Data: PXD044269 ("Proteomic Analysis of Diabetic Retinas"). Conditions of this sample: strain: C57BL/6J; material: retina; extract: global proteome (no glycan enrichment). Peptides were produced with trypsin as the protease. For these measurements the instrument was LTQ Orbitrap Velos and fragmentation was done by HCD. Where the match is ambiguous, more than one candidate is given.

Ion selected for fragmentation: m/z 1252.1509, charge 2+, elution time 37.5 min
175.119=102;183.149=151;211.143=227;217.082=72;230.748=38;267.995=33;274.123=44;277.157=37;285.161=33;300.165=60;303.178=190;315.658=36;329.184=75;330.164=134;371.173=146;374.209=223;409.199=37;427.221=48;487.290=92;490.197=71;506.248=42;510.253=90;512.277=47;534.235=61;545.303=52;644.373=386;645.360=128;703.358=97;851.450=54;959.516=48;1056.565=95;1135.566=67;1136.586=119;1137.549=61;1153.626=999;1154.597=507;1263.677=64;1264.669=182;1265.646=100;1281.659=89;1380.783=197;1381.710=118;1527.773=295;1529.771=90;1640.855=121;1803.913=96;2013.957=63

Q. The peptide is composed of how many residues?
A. 21 residues.

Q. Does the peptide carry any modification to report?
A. Yes, carbamidomethylation on C4.

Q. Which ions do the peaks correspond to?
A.
y1+ +R 175.119
y2+ +Q 303.178
y4+ +LE 545.303
y5+ +V 644.373
y8+ +SLD 959.516
y9+ +P 1056.565
y10+ +P 1153.626
b2+ +TD 217.082
b3+ +L 330.164
b4+ +C[+57.0215] 490.197
y10-NH3+ 1136.586
y11-H2O+ 1263.677
y11-NH3+ 1264.669
b13-NH3+ 1527.773
int. PI-CO 183.149
int. PI 211.143
int. LC[+57.0215] 274.123
int. IY 277.157
int. LC[+57.0215]P 371.173
int. PIY 374.209
int. PIYI 487.290
int. PPSLD 510.253
int. C[+57.0215]PIY 534.235

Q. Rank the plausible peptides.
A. TDLC[+57.0215]PIYIFVQPPSLDVLEQR
Chance of being right: 99%